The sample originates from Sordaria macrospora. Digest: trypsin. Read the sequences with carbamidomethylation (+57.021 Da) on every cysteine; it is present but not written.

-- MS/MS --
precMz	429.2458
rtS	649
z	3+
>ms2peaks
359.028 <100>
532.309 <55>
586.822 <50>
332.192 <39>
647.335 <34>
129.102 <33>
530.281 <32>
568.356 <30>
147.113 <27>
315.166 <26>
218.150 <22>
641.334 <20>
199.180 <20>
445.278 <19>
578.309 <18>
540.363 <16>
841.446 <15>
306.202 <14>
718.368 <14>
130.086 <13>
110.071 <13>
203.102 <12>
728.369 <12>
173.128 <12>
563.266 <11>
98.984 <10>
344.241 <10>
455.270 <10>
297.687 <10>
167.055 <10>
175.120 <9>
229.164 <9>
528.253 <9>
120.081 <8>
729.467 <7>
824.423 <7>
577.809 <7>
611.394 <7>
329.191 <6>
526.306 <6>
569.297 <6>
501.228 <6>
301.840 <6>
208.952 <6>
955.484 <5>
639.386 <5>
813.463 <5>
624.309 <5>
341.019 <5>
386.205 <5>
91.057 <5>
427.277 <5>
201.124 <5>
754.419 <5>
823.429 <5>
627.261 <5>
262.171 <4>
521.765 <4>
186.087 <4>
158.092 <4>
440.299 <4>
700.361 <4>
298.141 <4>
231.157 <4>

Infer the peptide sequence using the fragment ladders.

With m/z 429.2458 and charge 3+, the precursor has a neutral mass of 1284.716 Da.

From the C-terminus, the y series, with water plus one proton (19.018) as its origin:
y1 147.113: +128.095 = K
y2 218.150: +71.037 = A
y3 332.192: +114.042 = N
y4 445.278: +113.086 = L/I
y5 532.309: +87.031 = S
y6 647.335: +115.026 = D
y7 718.368: +71.033 = A
Delta (MH+ - last y): 567.35 = residues left unassigned

b ions read from the N-terminal end; the starting point is a proton (1.007):
b 440.299: +439.292 = residues left unassigned
b 568.356: +128.057 = Q
b 639.386: +71.030 = A
b 754.419: +115.033 = D
b 841.446: +87.027 = S

From these steps alone: [439.292 Da]QADSLNAK. L stands for leucine or isoleucine, which have the same mass.

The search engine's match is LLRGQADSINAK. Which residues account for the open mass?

LLRG accounts for the 439.292 gap (calc. 439.291).
The whole peptide comes to 1284.715 Da, against 1284.716 measured.

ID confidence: confident, 99%
Fragment assignments: 532.309 is y5; 586.822 is y11++; 332.192 is y3; 647.335 is y6; 129.102 is y1-H2O; 530.281 is y10++; 568.356 is b5; 147.113 is y1; 315.166 is y3-NH3; 218.150 is y2; 199.180 is a2; 445.278 is y4; 578.309 is y11-NH3++; 540.363 is a5; 841.446 is b8; 718.368 is y7; 130.086 is y1-NH3; 455.270 is LRGQ internal; 824.423 is b8-NH3; 577.809 is y11-H2O++; 611.394 is a6; 639.386 is b6; 386.205 is SINA internal; 201.124 is y2-NH3; 754.419 is b7; 521.765 is y10-NH3++; 186.087 is GQ internal; 158.092 is GQ-CO internal; 440.299 is b4; 700.361 is y7-H2O